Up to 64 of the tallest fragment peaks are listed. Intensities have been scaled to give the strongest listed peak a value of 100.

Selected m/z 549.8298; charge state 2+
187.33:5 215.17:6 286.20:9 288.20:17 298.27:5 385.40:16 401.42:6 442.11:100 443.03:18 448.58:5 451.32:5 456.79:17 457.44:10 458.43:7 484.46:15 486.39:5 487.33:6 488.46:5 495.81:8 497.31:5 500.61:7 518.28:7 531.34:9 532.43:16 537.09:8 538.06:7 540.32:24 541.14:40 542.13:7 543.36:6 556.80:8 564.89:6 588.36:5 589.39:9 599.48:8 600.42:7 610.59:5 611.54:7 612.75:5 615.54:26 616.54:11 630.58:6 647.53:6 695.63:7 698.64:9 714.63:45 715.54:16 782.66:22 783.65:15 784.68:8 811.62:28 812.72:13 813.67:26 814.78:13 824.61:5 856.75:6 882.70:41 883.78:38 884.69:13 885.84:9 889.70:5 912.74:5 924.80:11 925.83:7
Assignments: 401.42: y3 +LIR, 500.61: y4 +V, 615.54: y5 +D, 714.63: y6 +V, 813.67: y7 +V, 912.74: y8 +V, 187.33: b2 +AD, 286.20: b3 +V, 385.40: b4 +V, 484.46: b5 +V, 599.48: b6 +D, 698.64: b7 +V, 811.62: b8 +L, 924.80: b9 +I, 541.14: precursor-H2O++, 616.54: y5 isotope, 715.54: y6 isotope, 812.72: b8 isotope, 814.78: y7 isotope, 925.83: b9 isotope
Possible sequences:
* ADVVVDVLIR (0.99)
Mods: none
Elemental formula: C49H87N13O15
Theoretical neutral mass: 1097.6445 Da
Error: +0.5 ppm
Explained intensity: 37%
Bond coverage: 8 of 9
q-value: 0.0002
Observed mass: 1097.645 Da
Stretches of unproven order: A1-D2

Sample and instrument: Biological source: Selaginella moellendorffii. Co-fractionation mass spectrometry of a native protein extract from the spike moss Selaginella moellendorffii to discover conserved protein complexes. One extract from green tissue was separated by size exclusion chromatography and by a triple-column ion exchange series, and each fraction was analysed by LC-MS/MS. Recorded for this sample: run type: fraction series; material: green tissue; extract: native protein extract, size exclusion chromatography; fraction: SEC fraction 06. Cleavage enzyme: trypsin. Measurements were performed with Orbitrap Fusion Lumos as the instrument. Fragments were measured at unit resolution, so match them within 0.5 m/z.